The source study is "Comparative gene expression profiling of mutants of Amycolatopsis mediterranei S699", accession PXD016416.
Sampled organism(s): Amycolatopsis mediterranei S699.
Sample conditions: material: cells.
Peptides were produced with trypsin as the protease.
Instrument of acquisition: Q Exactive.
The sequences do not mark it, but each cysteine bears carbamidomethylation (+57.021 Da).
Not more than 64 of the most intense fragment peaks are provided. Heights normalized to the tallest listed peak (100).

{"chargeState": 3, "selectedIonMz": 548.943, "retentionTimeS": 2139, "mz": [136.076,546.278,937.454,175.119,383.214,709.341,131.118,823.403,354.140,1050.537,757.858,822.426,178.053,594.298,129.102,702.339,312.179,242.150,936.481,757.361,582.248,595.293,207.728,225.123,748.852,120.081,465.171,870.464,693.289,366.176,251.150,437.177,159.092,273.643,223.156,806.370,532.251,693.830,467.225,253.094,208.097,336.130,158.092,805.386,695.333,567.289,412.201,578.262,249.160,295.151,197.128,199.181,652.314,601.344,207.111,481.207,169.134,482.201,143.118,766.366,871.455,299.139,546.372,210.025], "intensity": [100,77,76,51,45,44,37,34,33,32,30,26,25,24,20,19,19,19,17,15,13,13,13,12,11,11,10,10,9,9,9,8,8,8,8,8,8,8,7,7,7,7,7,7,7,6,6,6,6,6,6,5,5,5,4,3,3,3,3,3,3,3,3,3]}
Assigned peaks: 136.076: Y immonium | 546.278: y4 | 937.454: y7 | 175.119: y1 | 383.214: y3 | 709.341: y5 | 823.403: b7 | 354.140: int(TDH) | 1050.537: y8 | 757.858: y12-NH3^2 | 822.426: y6 | 594.298: y9^2 | 702.339: y11^2 | 312.179: y2 | 242.150: b2 | 936.481: b8 | 757.361: y12-H2O^2 | 225.123: b2-NH3 | 366.176: int(DHI) | 251.150: int(HI) | 273.643: y4^2 | 223.156: int(HI-CO) | 806.370: b7-NH3 | 693.830: y11-NH3^2 | 467.225: int(TDHI) | 253.094: int(DH) | 336.130: int(TDH-H2O) | 158.092: y1-NH3 | 805.386: b7-H2O | 412.201: b7^2 | 578.262: b5-NH3 | 295.151: y2-NH3 | 481.207: int(DHID) | 482.201: int(QTDH) | 766.366: y12^2
Top candidate: LQTDHIDLYYAHR - 0.99
Molecular formula: C74H109N21O22
Bond coverage: 11 of 12
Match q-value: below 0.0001
Taxon: Amycolatopsis mediterranei
Precursor neutral mass: 1643.807 Da